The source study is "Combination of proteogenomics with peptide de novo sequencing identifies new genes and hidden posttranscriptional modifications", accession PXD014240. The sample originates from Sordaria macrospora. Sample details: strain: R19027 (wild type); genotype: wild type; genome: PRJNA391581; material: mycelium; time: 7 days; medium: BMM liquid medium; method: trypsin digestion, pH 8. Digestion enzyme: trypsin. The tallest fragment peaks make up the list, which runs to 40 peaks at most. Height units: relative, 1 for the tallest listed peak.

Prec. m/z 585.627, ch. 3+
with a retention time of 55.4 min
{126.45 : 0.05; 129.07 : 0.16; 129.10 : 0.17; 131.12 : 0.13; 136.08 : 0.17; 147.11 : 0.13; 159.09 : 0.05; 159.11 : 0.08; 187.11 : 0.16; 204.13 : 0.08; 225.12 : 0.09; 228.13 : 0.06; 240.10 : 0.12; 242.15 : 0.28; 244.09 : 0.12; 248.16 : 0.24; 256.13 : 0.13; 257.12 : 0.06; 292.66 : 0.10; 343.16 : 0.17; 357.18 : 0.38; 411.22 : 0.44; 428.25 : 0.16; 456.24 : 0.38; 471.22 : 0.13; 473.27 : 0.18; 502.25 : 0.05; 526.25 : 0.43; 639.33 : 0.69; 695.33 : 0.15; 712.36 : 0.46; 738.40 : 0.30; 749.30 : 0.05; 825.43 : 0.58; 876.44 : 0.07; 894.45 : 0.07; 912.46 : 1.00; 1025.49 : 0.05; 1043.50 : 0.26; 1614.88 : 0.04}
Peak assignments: 129.10 -> y1-H2O+; 136.08 -> immonium Y; 147.11 -> y1+; 159.11 -> internal SV-CO; 187.11 -> internal SV; 225.12 -> b2-NH3+; 228.13 -> internal VQ; 242.15 -> b2+; 244.09 -> internal QD; 248.16 -> y2+; 257.12 -> internal QQ; 343.16 -> internal QDV; 357.18 -> b3+; 411.22 -> y3+; 428.25 -> a4+; 456.24 -> b4+; 471.22 -> internal QDVQ; 526.25 -> y4+; 639.33 -> y5+; 695.33 -> b6-NH3+; 712.36 -> b6+; 738.40 -> y6+; 825.43 -> y7+; 894.45 -> y8-H2O+; 912.46 -> y8+; 1025.49 -> y9-H2O+; 1043.50 -> y9+
Candidate sequences:
- IQDVQQMSSVIDYTK [0.99]
Elemental formula: C75H123N19O27S; Calculated mass: 1753.8557 Da; Bond coverage: 12 of 14; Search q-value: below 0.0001; Protein match: ATP synthase subunit 4 (SMACR_00437, A0A8S8ZMA4); Position in protein: 140-154; Organism: Sordaria macrospora; Residues whose order the peaks leave open: I1-Q2